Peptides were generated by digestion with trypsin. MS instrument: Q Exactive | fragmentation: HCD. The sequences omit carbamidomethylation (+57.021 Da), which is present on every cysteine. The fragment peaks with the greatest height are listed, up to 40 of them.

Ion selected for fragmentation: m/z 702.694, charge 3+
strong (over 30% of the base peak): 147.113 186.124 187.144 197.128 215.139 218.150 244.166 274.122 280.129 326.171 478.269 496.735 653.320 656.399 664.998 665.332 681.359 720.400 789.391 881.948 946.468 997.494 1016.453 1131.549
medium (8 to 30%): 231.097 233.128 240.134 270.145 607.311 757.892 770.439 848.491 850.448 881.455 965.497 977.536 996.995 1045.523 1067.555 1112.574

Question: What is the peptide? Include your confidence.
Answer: ITEGKGEEGDIEKLEM(ox)LAK
ID confidence: firm

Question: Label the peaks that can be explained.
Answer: y1 147.11 | internal GK 186.12 | a2 187.14 | b2-18 197.13 | b2 215.14 | y2 218.15 | internal TE 231.10 | b3-18 326.17 | y4 478.27 | y5 607.31 | y6-64 656.40 | y18^3+ 665.00 | y18^3+ iso1 665.33 | precursor-64^3+ 681.36 | y6 720.40 | y14^2+ 789.39 | y7 848.49 | y16^2+ 881.95 | y17^2+ 946.47 | y8 977.54 | y18^2+ 997.00 | y18^2+ iso1 997.49 | b10 1016.45